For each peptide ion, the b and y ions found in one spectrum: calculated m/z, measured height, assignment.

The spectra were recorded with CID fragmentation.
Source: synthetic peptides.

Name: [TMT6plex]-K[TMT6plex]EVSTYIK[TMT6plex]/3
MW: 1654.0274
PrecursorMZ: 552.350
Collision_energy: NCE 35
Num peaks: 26
188.6415 20 y1++
294.2177 90 b1++
358.7390 999 b2++
376.2757 519 y1
377.2390 150 y4++
408.2732 490 b3++
420.7551 50 y5++
451.7892 579 b4++
470.2893 50 y6++
489.3598 629 y2
502.3130 400 b5++
534.8105 390 y7++
583.8447 739 b6++
587.4281 50 b1
640.3867 210 b7++
652.4232 370 y3
716.4707 50 b2
753.4708 260 y4
815.5391 40 b3
840.5028 470 y5
902.5712 40 b4
939.5712 150 y6
1003.6188 20 b5
1068.6139 50 y7
1166.6821 50 b6
1279.7662 50 b7

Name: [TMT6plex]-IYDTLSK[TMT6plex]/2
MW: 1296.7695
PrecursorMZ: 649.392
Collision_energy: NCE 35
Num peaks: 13
343.2543 210 b1
376.2757 110 y1
463.3078 220 y2
478.2685 30 y6++
506.3176 150 b2
576.3918 110 y3
621.3445 999 b3
677.4395 899 y4
722.3922 110 b4
792.4664 190 y5
835.4763 120 b5
922.5083 80 b6
955.5298 490 y6

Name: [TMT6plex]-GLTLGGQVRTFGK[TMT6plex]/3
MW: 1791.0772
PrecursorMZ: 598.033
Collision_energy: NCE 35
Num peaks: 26
287.1917 193 b1
376.2757 290 y1
400.2757 290 b2
419.2608 193 y5++
433.2972 870 y2
468.7950 161 y6++
501.3234 387 b3
532.8243 64 y7++
556.3429 902 b9++
561.3351 451 y8++
580.3656 999 y3
589.8458 709 y9++
606.8668 129 b10++
614.4075 354 b4
646.3878 354 y10++
671.4290 387 b5
680.4009 161 b11++
681.4133 935 y4
696.9117 580 y11++
708.9117 290 b12++
728.4504 226 b6
753.4537 387 y12++
837.5144 64 y5
856.5090 516 b7
955.5774 193 b8
1178.6843 32 y9

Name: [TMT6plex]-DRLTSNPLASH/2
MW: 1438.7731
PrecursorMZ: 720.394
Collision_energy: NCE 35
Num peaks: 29
243.1088 66 y2
262.6450 13 y5++
314.1459 66 y3
345.1971 223 b1
363.1825 13 y7++
401.7346 13 b5++
413.7063 13 y8++
427.2299 26 y4
458.7561 105 b6++
470.2484 13 y9++
501.2982 39 b2
507.2825 105 b7++
524.2827 171 y5
548.2989 66 y10++
563.8245 263 b8++
599.3431 631 b9++
614.3823 197 b3
638.3256 105 y6
642.8591 999 b10++
715.4300 26 b4
725.3577 26 y7
802.4620 79 b5
826.4053 92 y8
916.5049 329 b6
1013.5577 26 b7
1095.5906 158 y10
1126.6418 184 b8
1197.6790 355 b9
1284.7109 473 b10

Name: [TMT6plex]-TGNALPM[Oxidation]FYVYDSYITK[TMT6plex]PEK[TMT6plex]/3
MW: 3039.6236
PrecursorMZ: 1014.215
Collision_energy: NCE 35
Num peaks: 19
376.2757 200 y1
502.2823 100 b3
573.3194 300 b4
602.3711 999 y3
668.9156 100 y7++
686.4034 799 b5
712.4317 699 y8++
851.4768 200 y10++
901.0110 100 y11++
959.6290 300 y4
982.5427 300 y12++
1060.6766 300 y5
1173.7607 200 y6
1178.1210 300 y15++
1220.1372 799 b17++
1333.1848 200 b19++
1339.6918 100 b10
1423.8561 100 y8
1617.7821 100 b12

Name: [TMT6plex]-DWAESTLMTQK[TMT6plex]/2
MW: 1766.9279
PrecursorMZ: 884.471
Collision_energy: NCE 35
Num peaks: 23
345.1971 549 b1
376.2757 430 y1
425.2569 90 y5++
504.3343 270 y2
531.2765 380 b2
602.3136 470 b3
605.3820 719 y3
619.3366 30 y9++
712.3763 20 y10++
731.3562 999 b4
736.4225 769 y4
818.3882 350 b5
849.5065 460 y5
919.4359 320 b6
950.5542 390 y6
1032.5199 579 b7
1037.5863 979 y7
1163.5604 509 b8
1166.6288 589 y8
1237.6660 609 y9
1264.6082 230 b9
1392.6666 220 b10
1423.7452 689 y10

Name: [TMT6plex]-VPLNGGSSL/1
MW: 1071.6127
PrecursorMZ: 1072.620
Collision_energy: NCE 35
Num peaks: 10
329.2386 80 b1
534.2518 40 y6
539.3754 60 b3
647.3359 10 y7
653.4184 90 b4
710.4398 50 b5
744.3887 999 y8
767.4613 60 b6
854.4933 120 b7
941.5254 140 b8

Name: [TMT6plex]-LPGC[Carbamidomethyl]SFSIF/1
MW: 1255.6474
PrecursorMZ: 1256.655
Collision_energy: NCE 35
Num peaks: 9
440.3070 20 b2
497.3285 40 b3
600.3028 10 y5
657.3591 60 b4
744.3912 110 b5
891.4596 210 b6
914.4077 999 y8
978.4916 529 b7
1091.5757 809 b8

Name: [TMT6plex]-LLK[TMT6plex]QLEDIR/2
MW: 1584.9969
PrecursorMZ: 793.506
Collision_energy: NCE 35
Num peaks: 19
288.2030 519 y2
343.2543 20 b1
403.2299 30 y3
456.3383 30 b2
532.2725 10 y4
592.3943 20 b6++
622.3822 30 y8++
645.3566 20 y5
649.9078 140 b7++
706.4499 30 b8++
773.4152 30 y6
813.5963 30 b3
941.6548 40 b4
1054.7389 30 b5
1130.6731 30 y7
1183.7815 80 b6
1243.7572 30 y8
1298.8083 999 b7
1411.8925 70 b8

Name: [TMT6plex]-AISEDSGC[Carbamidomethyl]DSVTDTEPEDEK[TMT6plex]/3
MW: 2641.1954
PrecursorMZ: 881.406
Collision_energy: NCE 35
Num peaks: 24
376.2757 103 y1
414.2914 69 b2
423.7239 172 y5++
505.3183 34 y2
620.3453 69 y3
630.3660 34 b4
646.8064 103 y9++
739.8566 34 y11++
745.3929 69 b5
749.3879 34 y4
832.4250 103 b6
846.4406 999 y5
889.4465 103 b7
975.4832 103 y6
1049.4771 34 b8
1071.4469 69 y17++
1076.5309 69 y7
1164.5040 69 b9
1191.5579 34 y8
1251.5360 34 b10
1292.6055 69 y9
1350.6045 172 b11
1451.6521 34 b12
1796.7694 34 b15

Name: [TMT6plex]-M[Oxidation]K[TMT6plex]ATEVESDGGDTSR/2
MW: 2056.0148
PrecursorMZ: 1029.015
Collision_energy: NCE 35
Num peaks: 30
363.1987 260 y3
377.2056 10 b1
535.2471 10 y5
592.2686 999 y6
662.2866 10 y13++
707.2955 60 y7
733.3841 20 b9++
734.4635 20 b2
761.8948 20 b10++
790.4055 10 b11++
794.3275 220 y8
805.5006 20 b3
840.9155 90 y14++
847.9190 20 b12++
898.4429 40 b13++
906.5483 60 b4
923.3701 30 y9
941.9589 20 b14++
1022.4385 30 y10
1035.5909 30 b5
1134.6593 40 b6
1151.4811 40 y11
1252.5288 50 y12
1263.7019 100 b7
1323.5659 30 y13
1350.7339 20 b8
1465.7609 629 b9
1680.8237 20 y14
1694.8307 240 b12
1882.9104 20 b14

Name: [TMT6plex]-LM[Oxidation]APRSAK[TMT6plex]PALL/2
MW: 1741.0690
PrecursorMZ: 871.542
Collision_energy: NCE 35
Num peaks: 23
343.2543 160 b1
413.2758 90 y4
490.2897 80 b2
561.3268 90 b3
591.3820 120 y9++
626.9006 130 y10++
658.3796 10 b4
665.4075 819 b8++
700.4183 40 y11++
713.9339 60 b9++
749.4525 759 b10++
770.5338 130 y5
805.9944 999 b11++
814.4807 350 b5
841.5709 320 y6
901.5127 30 b6
928.6029 130 y7
972.5498 70 b7
1084.7040 10 y8
1181.7567 280 y9
1252.7938 150 y10
1329.8077 150 b8
1399.8292 80 y11

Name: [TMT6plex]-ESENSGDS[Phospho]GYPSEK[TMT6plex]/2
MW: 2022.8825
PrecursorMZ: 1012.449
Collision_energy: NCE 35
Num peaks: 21
359.2128 90 b1
376.2757 150 y1
446.2448 50 b2
505.3183 40 y2
575.2874 120 b3
592.3503 30 y3
689.4031 999 y4
776.3624 90 b5
833.3839 90 b6
852.4664 90 y5
909.4879 569 y6
948.4108 999 b7
1076.4863 310 y7
1115.4092 20 b8
1172.4307 10 b9
1248.5347 30 y9
1335.5667 410 y10
1432.5468 10 b11
1449.6096 40 y11
1648.6213 70 b13
1665.6842 40 y13